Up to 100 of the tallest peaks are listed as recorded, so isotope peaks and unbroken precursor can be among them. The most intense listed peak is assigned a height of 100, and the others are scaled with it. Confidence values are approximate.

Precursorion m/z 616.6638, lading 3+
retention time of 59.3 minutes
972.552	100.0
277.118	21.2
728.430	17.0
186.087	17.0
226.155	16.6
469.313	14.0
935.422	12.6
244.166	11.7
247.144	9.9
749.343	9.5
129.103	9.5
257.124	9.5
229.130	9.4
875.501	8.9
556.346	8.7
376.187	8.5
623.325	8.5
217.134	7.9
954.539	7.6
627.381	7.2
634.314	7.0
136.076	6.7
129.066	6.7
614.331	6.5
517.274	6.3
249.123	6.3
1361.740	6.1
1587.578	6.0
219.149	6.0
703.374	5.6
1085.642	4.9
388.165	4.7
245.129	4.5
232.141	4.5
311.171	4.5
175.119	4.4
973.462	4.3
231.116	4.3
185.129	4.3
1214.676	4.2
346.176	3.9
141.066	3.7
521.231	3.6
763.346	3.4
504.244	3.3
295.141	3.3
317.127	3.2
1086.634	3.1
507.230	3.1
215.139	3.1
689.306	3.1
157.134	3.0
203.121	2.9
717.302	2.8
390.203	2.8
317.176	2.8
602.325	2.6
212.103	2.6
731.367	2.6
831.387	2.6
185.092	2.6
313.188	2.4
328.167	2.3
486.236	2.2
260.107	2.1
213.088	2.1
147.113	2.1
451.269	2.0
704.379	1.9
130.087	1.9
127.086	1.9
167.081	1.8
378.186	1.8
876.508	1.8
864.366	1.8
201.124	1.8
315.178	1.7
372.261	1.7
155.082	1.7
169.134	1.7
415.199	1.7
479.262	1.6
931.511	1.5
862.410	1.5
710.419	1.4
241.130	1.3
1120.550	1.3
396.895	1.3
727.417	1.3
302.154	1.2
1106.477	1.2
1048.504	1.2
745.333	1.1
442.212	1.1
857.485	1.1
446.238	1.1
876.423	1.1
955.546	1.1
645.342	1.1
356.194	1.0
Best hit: AGGAMVFEIPFTASPKPK
Conf.: firm, 99%
Formula: C86H134N20O23S | Monoisotopic mass: 1846.9651 Da | Matched intensity: 70% | Backbone bonds with an ion: 16 of 17
Ions assigned: 129.07: b2 | 129.10: y1-H2O | 130.09: y1-NH3 | 147.11: y1 | 167.08: internal SP-H2O | 185.09: internal SP | 186.09: b3 | 203.12: internal MV-CO | 217.13: internal PF-CO | 219.15: internal VF-CO | 226.16: y2-H2O | 229.13: a4 | 231.12: internal MV | 244.17: y2 | 245.13: internal PF | 247.14: internal VF | 249.12: internal FT | 257.12: b4 | 260.11: internal GAM | 277.12: internal FE | 302.15: internal AMV | 313.19: internal SPK | 317.13: internal GGAM | 328.17: internal PFT-H2O | 346.18: internal PFT | 372.26: y3 | 376.19: internal VFE | 378.19: internal MVF | 388.17: b5 | 390.20: internal FEI | 469.31: y4 | 504.24: internal PFTAS | 507.23: internal MVFE | 556.35: y5 | 627.38: y6 | 710.42: y7-H2O | 728.43: y7 | 745.33: b8-H2O | 763.35: b8 | 857.49: y8-H2O | 875.50: y8 | 876.42: b9 | 876.51: y8 iso1 | 954.54: y9-H2O | 955.55: y9-H2O iso1 | 972.55: y9 | 1085.64: y10 | 1120.55: b11 | 1214.68: y11 | 1361.74: y12

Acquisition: The analysed material came from Schistosoma mansoni. Sample details: material: esophageal fragment; time: adult, 45 days after mouse infection. The digestion used trypsin.